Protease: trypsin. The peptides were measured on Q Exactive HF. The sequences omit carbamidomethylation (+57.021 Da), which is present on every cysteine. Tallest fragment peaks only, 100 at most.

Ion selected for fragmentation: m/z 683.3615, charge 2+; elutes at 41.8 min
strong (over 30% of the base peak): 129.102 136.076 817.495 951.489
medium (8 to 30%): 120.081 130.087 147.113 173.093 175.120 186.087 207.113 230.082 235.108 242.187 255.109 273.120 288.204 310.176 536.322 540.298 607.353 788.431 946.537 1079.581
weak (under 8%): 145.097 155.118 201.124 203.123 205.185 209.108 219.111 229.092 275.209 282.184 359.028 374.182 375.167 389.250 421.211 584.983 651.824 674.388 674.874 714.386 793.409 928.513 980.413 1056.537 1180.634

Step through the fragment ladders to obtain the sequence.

A precursor at m/z 683.3615 with charge 2+ means a neutral mass of 1364.708 Da.

With water plus a proton (19.018) as the starting point, the y ladder from the C-terminus reads:
y1 147.113: +128.095 = K
y2 275.209: +128.096 = K
y3 389.250: +114.041 = N
y4 536.322: +147.072 = F
y5 607.353: +71.031 = A
y7 817.495: +210.142 = a gap (could be L/I + P, in either order)
y8 946.537: +129.042 = E
y10 1180.634: +234.097 = a gap (could be A + Y, or F + S, or H + P, in either order)
What remains between the final y ion and the whole peptide (MH+)? 185.08 = a gap (could be A + N, or G + Q, in either order)

The b series is read from the N-terminus and starts from a proton (1.007):
b2 186.087: +185.080 = a gap (could be A + N, or G + Q, in either order)
b3 273.120: +87.033 = S

The complement of y 946.537 lies 147.07 from b 273.120: F

Partial sequence: (185.080 Da)SFE(210.142 Da)AFNKK.

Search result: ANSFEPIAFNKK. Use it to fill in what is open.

185.080 = AN (calculated 185.080)
210.142 = PI (calculated 210.137)
Whole peptide: calculated 1364.709 Da, measured 1364.708.

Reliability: secure, 99%
Annotated peaks: 120.081 F immonium, 129.102 y1-H2O, 130.087 y1-NH3, 147.113 y1, 186.087 b2, 255.109 b3-H2O, 273.120 b3, 275.209 y2, 282.184 internal PIA, 389.250 y3, 536.322 y4, 607.353 y5, 817.495 y7, 928.513 y8-H2O, 946.537 y8, 1180.634 y10
Likely also present: TAIKYNTGIDLR/2 at m/z 682.88, with 173.093 b2, 175.120 y1, 288.204 y2, 674.388 y6, 788.431 y7, 951.489 y8, 1079.581 y9